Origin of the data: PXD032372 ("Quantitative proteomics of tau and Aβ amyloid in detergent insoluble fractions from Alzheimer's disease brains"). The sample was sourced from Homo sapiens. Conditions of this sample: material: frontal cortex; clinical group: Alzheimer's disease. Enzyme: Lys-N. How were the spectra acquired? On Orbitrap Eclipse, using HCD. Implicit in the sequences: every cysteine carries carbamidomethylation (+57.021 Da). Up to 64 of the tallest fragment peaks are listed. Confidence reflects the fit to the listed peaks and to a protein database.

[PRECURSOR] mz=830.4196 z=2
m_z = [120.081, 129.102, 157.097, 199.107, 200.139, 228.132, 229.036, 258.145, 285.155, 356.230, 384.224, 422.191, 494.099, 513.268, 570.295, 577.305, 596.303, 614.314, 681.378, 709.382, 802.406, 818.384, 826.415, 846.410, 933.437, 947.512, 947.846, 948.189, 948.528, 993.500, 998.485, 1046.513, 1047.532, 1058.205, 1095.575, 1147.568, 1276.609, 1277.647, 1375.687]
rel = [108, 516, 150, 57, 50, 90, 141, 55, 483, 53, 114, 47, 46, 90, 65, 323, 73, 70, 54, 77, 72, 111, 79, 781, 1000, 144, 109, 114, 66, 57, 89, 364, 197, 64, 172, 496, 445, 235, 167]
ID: GVQVETISPGDGRTFP
Confidence: 99%
Alternatives: n/a
Mods: none; Mass error: -1.1 ppm; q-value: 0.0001; Protein: Peptidyl-prolyl cis-trans isomerase FKBP1A (FKBP1A, P62942); Position in protein: 2-17; Species: Homo sapiens; Observed mass: 1658.825 Da; Order not shown by the fragments: G1-V2, P9-D11, G12-P16
Interpreted peaks: imm F = 120.081, a2 = 129.102, b2 = 157.097, int VQ-CO = 200.139, int VQ = 228.132, b3 = 285.155, a4 = 356.230, b4 = 384.224, b5 = 513.268, y5 = 577.305, b6-H2O = 596.303, b6 = 614.314, b7-H2O = 709.382, y8 = 846.410, y9 = 933.437, y10 = 1046.513, y11 = 1147.568, y12 = 1276.609, y13 = 1375.687